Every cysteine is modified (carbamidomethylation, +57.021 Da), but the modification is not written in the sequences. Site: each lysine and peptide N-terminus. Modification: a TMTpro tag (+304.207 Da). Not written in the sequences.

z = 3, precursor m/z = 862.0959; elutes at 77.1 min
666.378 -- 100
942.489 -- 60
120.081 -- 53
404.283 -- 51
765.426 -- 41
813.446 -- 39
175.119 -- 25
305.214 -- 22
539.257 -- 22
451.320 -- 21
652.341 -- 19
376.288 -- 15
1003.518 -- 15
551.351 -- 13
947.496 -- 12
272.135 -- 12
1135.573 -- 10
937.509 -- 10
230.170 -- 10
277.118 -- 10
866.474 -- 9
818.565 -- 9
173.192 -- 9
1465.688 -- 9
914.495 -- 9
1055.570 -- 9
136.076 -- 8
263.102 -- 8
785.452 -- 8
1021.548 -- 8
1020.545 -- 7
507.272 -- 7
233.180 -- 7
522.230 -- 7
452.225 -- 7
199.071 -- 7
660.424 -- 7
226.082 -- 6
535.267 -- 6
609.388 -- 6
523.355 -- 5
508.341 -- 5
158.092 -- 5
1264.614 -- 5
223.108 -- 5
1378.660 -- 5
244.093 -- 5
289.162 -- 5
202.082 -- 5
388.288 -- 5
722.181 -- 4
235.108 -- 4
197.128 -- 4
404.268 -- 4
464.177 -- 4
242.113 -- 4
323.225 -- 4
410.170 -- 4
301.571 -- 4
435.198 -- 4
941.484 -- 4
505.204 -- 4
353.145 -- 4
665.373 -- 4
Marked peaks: y1 +R 175.119, y2 +N 289.162, y3 +Y 452.225, y4 +S 539.257, y5 +L 652.341, y6 +L 765.426, y7 +T 866.474, y8 +A 937.509, b1 +V 404.283, b2 +F 551.351, b3 +D 666.378, b4 +F 813.446, b5 +E 942.489, b6 +L 1055.570, y1-NH3 158.092, y2-NH3 272.135, y3-NH3 435.198, y4-NH3 522.230, y9-CH4SO 1020.545, y10-CH4SO 1135.573, y11-CH4SO 1264.614, y12-CH4SO 1378.660, y13-CH4SO 1465.688, a1 376.288, a2 523.355, a4 785.452, a5 914.495, int(SN) 202.082, int(NE-H2O) 226.082, int(FD-CO) 235.108, int(NE) 244.093, int(FD) 263.102, int(FE) 277.118, int(FDF) 410.170, Imm-F 120.081, Imm-Y 136.076, intact tag 305.214, y9-CH4SO isotope 1021.548
Interpretation: VFDFELSNEDM(ox)ATLLSYNR (90%)
Matched intensity: 79%
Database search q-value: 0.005
Stretches of unproven order: S7-M11

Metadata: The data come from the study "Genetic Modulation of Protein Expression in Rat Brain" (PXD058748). The sample derives from Rattus norvegicus. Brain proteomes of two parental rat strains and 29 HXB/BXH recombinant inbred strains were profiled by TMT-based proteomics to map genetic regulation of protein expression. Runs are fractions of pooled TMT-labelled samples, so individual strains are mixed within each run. The sample: material: whole brain. Peptides were produced with trypsin as the protease. Acquired on Orbitrap Fusion with HCD.